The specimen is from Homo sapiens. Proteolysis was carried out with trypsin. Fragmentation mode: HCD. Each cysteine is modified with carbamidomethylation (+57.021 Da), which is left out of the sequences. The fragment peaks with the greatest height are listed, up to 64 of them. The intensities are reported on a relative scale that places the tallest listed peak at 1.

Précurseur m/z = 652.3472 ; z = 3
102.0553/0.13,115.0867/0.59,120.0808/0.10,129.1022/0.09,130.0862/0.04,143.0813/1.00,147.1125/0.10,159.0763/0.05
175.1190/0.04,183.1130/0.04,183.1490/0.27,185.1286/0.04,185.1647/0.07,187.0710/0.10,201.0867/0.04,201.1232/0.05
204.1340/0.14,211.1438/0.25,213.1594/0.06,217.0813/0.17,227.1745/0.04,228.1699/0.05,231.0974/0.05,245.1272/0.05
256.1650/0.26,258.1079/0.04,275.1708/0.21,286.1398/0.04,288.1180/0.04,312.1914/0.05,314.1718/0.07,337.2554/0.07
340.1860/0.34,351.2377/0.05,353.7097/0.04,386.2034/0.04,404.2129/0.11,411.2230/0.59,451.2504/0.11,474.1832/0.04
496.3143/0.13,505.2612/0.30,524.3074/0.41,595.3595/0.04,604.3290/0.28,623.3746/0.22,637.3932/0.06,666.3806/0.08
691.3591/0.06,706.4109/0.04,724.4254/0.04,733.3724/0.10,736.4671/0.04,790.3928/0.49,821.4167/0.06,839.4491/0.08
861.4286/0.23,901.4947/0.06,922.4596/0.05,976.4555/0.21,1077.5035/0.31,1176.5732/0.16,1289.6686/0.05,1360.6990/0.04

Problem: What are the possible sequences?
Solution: [+43.0058]-VLPLEALVTDAGEVTEAGK - high, 99%

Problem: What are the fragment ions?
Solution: 102.0553 immonium E; 115.0867 a1; 129.1022 y1-18; 130.0862 y1-17; 143.0813 b1; 147.1125 y1; 159.0763 int DA-28; 183.1130 int VT-18; 183.1490 int LP-28; 185.1286 int AL; 185.1647 int LV-28; 187.0710 int DA; 201.0867 int EA; 201.1232 int VT; 204.1340 y2; 211.1438 int LP; 213.1594 int LV; 217.0813 int TD; 228.1699 a2; 231.0974 int TE; 256.1650 b2; 258.1079 int AGE; 275.1708 y3; 286.1398 int GEV; 288.1180 int TDA; 314.1718 int LEA; 340.1860 int PLE; 386.2034 y4-18; 404.2129 y4; 411.2230 int PLEA; 505.2612 y5; 524.3074 int PLEAL; 604.3290 y6; 623.3746 int PLEALV; 666.3806 b6; 733.3724 y7; 790.3928 y8; 861.4286 y9; 976.4555 y10; 1077.5035 y11; 1176.5732 y12; 1360.6990 y14